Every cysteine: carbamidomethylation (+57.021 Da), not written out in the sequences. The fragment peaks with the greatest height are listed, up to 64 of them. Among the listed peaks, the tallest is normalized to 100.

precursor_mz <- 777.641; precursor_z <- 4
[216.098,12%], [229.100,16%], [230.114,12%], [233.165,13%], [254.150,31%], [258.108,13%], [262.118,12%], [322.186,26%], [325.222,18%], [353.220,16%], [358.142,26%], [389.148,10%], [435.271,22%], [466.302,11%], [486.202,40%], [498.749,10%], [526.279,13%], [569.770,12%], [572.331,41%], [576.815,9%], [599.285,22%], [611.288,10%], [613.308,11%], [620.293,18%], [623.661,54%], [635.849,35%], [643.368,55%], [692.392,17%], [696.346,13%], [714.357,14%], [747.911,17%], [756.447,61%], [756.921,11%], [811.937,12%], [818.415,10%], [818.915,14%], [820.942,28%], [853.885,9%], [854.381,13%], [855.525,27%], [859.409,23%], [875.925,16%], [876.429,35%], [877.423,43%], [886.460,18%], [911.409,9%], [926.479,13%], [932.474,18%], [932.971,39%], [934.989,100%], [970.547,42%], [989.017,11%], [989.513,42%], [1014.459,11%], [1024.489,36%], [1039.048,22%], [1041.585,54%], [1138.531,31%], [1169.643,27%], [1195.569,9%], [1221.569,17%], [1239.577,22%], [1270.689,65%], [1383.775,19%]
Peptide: LFQHSTYFNTPMEQITQADVLAHLFR
Conf.: 0.99
Competing matches: none
PTMs: none
Calculated monoisotopic mass: 3106.5335 Da
Protein match: Uncharacterized protein (PSYICH_LOCUS1754, A0A9P0CJC7)
Residues: 89-114
Species: Psylliodes chrysocephalus
Order taken from the database: L1-H4, E13-Q14, F25-R26
Fragment assignments:
| m/z | ion |
|---|---|
| 216.10 | NT internal |
| 229.10 | PM internal |
| 230.11 | TQ internal |
| 233.17 | a2+ |
| 258.11 | EQ internal |
| 262.12 | FN internal |
| 322.19 | y2+ |
| 358.14 | PME internal |
| 389.15 | MEQ internal |
| 435.27 | y3+ |
| 486.20 | PMEQ internal |
| 526.28 | b4+ |
| 569.77 | b9++ |
| 572.33 | y4+ |
| 576.82 | y10-NH3++ |
| 599.29 | PMEQI internal |
| 611.29 | b10-H2O++ |
| 613.31 | b5+ |
| 620.29 | b10++ |
| 623.66 | y16+++ |
| 635.85 | y11++ |
| 643.37 | y5+ |
| 692.39 | y12++ |
| 696.35 | b6-H2O+ |
| 714.36 | b6+ |
| 747.91 | y13-NH3++ |
| 756.45 | y6+ |
| 811.94 | y14-H2O++ |
| 820.94 | y14++ |
| 853.89 | b14-H2O++ |
| 854.38 | b14-NH3++ |
| 855.53 | y7+ |
| 859.41 | b7-H2O+ |
| 877.42 | b7+ |
| 886.46 | y15++ |
| 926.48 | y16-NH3++ |
| 934.99 | y16++ |
| 970.55 | y8+ |
| 1024.49 | b8+ |
| 1041.59 | y9+ |
| 1138.53 | b9+ |
| 1169.64 | y10+ |
| 1221.57 | b10-H2O+ |
| 1239.58 | b10+ |
| 1270.69 | y11+ |
| 1383.78 | y12+ |

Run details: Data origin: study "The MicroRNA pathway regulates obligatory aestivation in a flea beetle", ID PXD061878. Species sampled: Psylliodes chrysocephalus. The study asks whether the microRNA pathway regulates obligatory summer dormancy (aestivation) in the cabbage stem flea beetle. Female adults fed dsRNA against Dicer-1 and Drosha, or control dsRNA against GFP, were sampled before aestivation (5 days) and during aestivation (15 days), with controls also at 30 days. Whole-body proteomes were compared by label-free quantification. Sample details: material: whole body, adult females (pool of 4). Digestion enzyme: trypsin. Measured on Q Exactive (HCD).